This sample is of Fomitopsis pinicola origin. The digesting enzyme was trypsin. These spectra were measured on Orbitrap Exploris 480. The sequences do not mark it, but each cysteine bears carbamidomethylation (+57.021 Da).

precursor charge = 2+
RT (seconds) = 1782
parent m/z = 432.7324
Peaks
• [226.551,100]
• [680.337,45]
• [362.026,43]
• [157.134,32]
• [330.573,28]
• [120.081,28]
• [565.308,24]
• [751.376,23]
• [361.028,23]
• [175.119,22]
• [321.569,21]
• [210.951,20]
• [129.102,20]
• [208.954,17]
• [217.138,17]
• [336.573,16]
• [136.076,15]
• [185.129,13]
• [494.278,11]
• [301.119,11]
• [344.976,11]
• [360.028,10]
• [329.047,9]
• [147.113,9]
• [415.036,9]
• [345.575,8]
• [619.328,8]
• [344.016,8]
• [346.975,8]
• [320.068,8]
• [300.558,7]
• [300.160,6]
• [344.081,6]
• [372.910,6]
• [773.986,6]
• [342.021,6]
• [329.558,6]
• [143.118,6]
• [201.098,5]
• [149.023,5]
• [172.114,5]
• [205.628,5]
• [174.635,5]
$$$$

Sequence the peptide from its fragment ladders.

The precursor, m/z 432.7324 with charge state 2+, has neutral mass 863.450 Da.

The y series is read from the C-terminus and starts from water plus a proton (19.018):
y1 175.119: +156.101 = R
y(n) 494.278: +319.159 = perhaps R + Y (order unknown)
y(n) 565.308: +71.030 = A
y(n) 680.337: +115.029 = D
y(n) 751.376: +71.039 = A
From the last y ion up to MH+: 113.08 = L/I

b series | from N-terminus | start H+ (1.007):
b2 185.129: +184.122 = perhaps A + L/I (order unknown)
b3 300.160: +115.031 = D

Combined: LADA[319.159 Da]R. These steps give only the mass of each gap. L = Leu or Ile.

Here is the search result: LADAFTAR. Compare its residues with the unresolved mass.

319.159 Da is FTA, whose residues add up to 319.153.
Whole peptide: calculated 863.450 Da, measured 863.450.

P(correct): 95%
Annotation: immonium F 120.08, a2 157.13, y1 175.12, b2 185.13, b3 300.16, y4 494.28, y5 565.31, y6 680.34, y7 751.38